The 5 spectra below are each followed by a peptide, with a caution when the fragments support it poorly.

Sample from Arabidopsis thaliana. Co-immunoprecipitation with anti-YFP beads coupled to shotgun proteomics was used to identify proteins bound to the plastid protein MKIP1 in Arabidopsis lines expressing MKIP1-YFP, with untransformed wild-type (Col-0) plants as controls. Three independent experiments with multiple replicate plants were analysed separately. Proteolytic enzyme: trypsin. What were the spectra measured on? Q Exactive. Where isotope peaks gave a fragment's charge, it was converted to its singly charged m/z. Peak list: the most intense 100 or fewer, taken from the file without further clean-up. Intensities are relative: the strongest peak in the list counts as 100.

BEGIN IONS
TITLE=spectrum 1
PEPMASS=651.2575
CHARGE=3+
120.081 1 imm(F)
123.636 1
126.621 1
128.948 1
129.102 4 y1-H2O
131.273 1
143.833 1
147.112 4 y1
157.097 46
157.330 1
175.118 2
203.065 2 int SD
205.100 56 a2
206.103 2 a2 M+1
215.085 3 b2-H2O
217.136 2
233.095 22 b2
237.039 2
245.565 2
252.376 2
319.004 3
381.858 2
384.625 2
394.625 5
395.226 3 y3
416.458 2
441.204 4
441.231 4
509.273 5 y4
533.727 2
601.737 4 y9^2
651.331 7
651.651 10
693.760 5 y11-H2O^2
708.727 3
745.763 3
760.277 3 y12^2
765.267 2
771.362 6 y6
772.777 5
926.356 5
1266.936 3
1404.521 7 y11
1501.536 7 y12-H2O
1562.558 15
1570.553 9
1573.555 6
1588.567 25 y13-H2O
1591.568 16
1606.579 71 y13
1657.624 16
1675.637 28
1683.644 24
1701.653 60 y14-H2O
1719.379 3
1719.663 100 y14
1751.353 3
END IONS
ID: TMISDSDYTEFDNFTK with a calcium ion in place of two protons (+37.947 Da) (unlocalised) 0.90

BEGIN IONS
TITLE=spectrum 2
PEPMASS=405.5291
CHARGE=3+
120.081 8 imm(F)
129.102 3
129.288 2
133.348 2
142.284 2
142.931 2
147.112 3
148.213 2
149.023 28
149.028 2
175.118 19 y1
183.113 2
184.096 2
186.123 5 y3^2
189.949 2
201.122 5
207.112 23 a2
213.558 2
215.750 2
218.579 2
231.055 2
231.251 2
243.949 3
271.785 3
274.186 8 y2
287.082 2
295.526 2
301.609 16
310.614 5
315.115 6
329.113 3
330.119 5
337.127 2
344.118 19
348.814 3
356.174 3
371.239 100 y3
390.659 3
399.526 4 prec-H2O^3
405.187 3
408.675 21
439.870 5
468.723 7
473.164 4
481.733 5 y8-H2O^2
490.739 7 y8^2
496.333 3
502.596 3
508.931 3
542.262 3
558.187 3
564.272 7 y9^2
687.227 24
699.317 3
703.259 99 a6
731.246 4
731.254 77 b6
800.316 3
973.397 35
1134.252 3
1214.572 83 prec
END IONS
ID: SFEVTELPVR plus a calcium ion in place of two protons (+37.947 Da), site not determined 0.90

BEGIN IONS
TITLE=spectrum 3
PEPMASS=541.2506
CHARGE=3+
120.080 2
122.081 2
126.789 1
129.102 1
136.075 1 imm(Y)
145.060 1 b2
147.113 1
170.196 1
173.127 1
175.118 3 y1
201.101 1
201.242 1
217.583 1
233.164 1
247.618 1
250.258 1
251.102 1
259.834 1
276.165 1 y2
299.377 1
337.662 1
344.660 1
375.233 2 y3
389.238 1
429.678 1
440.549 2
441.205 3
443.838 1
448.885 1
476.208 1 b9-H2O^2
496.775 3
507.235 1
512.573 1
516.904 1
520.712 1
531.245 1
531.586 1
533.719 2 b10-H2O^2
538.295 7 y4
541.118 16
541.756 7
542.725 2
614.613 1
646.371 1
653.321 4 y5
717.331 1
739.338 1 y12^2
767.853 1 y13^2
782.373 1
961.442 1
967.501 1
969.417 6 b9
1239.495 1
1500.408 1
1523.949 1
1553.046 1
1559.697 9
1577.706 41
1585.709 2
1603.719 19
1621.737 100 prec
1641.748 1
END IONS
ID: SGDELTSLKDYVTR and a calcium ion in place of two protons (+37.947 Da), position not fixed by the fragments 0.40

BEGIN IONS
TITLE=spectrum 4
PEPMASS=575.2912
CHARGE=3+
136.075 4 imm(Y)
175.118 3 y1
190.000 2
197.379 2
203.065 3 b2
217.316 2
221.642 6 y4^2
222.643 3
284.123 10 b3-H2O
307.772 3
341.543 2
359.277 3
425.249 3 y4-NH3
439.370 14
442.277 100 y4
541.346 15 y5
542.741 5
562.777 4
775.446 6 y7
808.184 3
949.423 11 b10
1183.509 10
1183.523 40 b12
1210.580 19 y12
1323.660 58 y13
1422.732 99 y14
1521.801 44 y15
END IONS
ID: DSVVLSGGPDYAVPLGR and a sodium ion in place of a proton (+21.982 Da), position not fixed by the fragments 0.90

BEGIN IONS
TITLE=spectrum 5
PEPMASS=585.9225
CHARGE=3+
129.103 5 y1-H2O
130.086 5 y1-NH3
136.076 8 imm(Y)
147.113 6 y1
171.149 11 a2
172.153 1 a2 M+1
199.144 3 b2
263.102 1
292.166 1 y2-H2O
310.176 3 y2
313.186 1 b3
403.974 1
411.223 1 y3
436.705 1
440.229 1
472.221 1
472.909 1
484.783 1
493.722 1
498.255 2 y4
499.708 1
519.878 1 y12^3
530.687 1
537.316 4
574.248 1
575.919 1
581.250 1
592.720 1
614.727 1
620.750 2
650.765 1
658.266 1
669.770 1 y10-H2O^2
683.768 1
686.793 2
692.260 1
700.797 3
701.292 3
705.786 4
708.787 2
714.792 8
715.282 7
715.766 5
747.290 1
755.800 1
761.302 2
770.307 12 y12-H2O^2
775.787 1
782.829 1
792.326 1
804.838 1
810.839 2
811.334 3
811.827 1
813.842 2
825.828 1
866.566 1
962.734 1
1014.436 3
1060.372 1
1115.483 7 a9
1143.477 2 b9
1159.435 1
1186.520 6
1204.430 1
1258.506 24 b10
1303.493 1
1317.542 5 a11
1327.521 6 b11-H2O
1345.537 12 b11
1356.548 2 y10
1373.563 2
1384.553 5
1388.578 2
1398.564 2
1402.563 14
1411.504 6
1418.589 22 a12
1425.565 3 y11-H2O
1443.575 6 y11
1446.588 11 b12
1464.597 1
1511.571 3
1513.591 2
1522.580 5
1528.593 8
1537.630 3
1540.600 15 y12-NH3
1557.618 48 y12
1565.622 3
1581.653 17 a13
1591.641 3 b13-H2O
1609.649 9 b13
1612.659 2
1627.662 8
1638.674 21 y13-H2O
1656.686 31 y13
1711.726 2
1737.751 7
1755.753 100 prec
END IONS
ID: VVNSYWLNEDSTYK + a calcium ion in place of two protons (+37.947 Da) (site open) 0.90